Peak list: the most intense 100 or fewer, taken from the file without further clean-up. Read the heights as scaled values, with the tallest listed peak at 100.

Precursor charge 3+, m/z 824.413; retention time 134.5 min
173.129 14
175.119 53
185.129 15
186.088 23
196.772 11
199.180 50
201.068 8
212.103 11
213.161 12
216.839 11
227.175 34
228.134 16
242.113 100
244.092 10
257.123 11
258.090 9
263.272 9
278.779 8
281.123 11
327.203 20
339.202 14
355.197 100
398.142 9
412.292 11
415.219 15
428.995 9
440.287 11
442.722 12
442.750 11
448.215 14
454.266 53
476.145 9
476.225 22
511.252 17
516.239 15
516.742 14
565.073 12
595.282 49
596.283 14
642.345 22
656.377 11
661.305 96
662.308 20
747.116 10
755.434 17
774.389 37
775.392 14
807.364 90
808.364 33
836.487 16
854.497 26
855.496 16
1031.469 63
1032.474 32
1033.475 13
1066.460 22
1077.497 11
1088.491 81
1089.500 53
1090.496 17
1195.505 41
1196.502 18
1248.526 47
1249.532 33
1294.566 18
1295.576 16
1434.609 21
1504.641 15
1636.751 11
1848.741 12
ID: ILSDVGGIVLANAC[Carbamidomethyl]GPC[Carbamidomethyl]IGQWDR
Estimated confidence: firm, 99%
Molecular formula: C106H171N31O33S2 | Monoisotopic mass: 2470.2097 Da | Explained intensity: 52% | Bonds covered: 12 of 22 | Organism: Dicentrarchus labrax | Observed mass: 2470.217 Da | Residues the ladder does not order: S3-G7, A11-A13, P16-C17, G19-Q20, W21-D22
Annotated peaks:
y1: 175.119
internal-LA: 185.129
internal-AN: 186.088
a2: 199.180
internal-IV: 213.161
b2: 227.175
internal-GGI: 228.134
internal-ANA: 257.123
internal-PC[Carbamidomethyl]: 258.090
internal-VGGI: 327.203
internal-LSDV: 415.219
y3: 476.225
y8²⁺: 516.239
y8²⁺ iso1: 516.742
b7: 642.345
y5: 661.305
y5 iso1: 662.308
b8: 755.434
y6: 774.389
y6 iso1: 775.392
b9-H2O: 836.487
b9: 854.497
b9 iso1: 855.496
y8: 1031.469
y8 iso1: 1032.474
y8 iso2: 1033.475
y9: 1088.491
y9 iso1: 1089.500
y9 iso2: 1090.496
y10: 1248.526
y10 iso1: 1249.532
y13: 1504.641

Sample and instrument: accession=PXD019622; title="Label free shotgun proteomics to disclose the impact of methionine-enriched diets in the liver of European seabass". Sample origin: Dicentrarchus labrax. Experimental condition: material: liver; time: 85 days of feeding. The protease used was trypsin. The spectra were recorded on Q Exactive.